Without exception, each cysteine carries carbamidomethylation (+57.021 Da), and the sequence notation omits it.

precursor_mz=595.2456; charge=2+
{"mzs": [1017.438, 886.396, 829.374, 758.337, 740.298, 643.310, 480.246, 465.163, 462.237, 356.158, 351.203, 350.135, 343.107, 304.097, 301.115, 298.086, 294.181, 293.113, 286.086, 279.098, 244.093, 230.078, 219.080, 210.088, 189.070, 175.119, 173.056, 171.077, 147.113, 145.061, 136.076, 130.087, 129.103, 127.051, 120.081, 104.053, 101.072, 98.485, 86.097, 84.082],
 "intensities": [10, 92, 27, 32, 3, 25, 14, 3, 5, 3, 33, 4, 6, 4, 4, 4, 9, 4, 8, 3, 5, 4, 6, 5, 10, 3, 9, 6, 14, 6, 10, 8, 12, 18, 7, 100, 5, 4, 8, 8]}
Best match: GDMGADYEGFK
Certainty: 0.99
Modifications: none | Elemental formula: C51H72N12O19S | Calculated monoisotopic mass: 1188.4757 Da | Matched intensity: 87% | Bond coverage: 9 of 10 | Source protein: Altronate oxidoreductase (PBR_1060, D8DSU1) | Protein positions: 195-205
Peak assignments: 84.082 -> imm(K-NH3) | 104.053 -> imm(M) | 120.081 -> imm(F) | 129.103 -> y1-H2O | 130.087 -> y1-NH3 | 136.076 -> imm(Y) | 145.061 -> a2 | 147.113 -> y1 | 173.056 -> b2 | 189.070 -> internal MG | 244.093 -> internal GAD | 279.098 -> internal DY | 286.086 -> b3-H2O | 293.113 -> internal YE | 294.181 -> y2 | 304.097 -> b3 | 343.107 -> b4-H2O | 350.135 -> internal ADY | 351.203 -> y3 | 462.237 -> y4-H2O | 465.163 -> internal DYEG | 480.246 -> y4 | 643.310 -> y5 | 758.337 -> y6 | 829.374 -> y7 | 886.396 -> y8 | 1017.438 -> y9

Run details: The sample derives from Segatella baroniae B14. The digestion used trypsin. Recorded with HCD fragmentation (instrument: Q Exactive HF).